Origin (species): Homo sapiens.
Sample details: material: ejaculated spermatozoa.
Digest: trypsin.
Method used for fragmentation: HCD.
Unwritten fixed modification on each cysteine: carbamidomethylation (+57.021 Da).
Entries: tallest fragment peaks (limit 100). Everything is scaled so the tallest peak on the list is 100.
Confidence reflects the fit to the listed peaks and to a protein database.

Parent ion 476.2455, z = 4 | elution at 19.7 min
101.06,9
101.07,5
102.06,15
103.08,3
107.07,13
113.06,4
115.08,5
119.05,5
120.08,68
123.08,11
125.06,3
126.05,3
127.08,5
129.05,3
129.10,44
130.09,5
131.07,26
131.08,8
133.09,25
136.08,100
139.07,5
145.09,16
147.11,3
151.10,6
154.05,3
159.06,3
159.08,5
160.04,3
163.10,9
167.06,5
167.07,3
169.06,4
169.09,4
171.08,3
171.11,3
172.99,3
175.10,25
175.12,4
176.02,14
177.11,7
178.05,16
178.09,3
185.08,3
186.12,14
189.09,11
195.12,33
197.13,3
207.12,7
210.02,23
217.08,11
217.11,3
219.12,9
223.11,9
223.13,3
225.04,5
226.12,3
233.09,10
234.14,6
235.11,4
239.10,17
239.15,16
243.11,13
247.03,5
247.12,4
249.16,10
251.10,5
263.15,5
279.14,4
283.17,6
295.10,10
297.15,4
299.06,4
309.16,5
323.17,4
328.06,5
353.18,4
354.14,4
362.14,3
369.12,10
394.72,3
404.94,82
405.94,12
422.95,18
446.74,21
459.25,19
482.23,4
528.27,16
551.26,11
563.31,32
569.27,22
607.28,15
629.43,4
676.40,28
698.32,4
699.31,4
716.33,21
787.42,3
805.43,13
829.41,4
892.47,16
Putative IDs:
* EGGQKSFLYSELSNKSK, fairly confident
Modifications: none; Formula: C83H132N22O29; Calculated monoisotopic mass: 1900.9531 Da; Matched intensity: 39%; Bond coverage: 7 of 16; Source protein: A-kinase anchor protein 4 (AKAP4, Q5JQC9); Position in protein: 295-311; Order not fixed by the main ion series: E1-L8, S13-K15
Identified fragments:
imm Y 136.08
imm F 120.08
y1-18 129.10
y5 563.31
y6 676.40
b6-18 569.27
b7-18 716.33
y8^2 446.74
y9^2 528.27
y8 892.47
a1 102.06
GGQ internal 243.11
y7 805.43
y2 234.14
imm Q 101.07
y1-17 130.09
a2 159.08
b4-18 354.14
b2-18 169.06
b5-18 482.23
y7-18 787.42
y1 147.11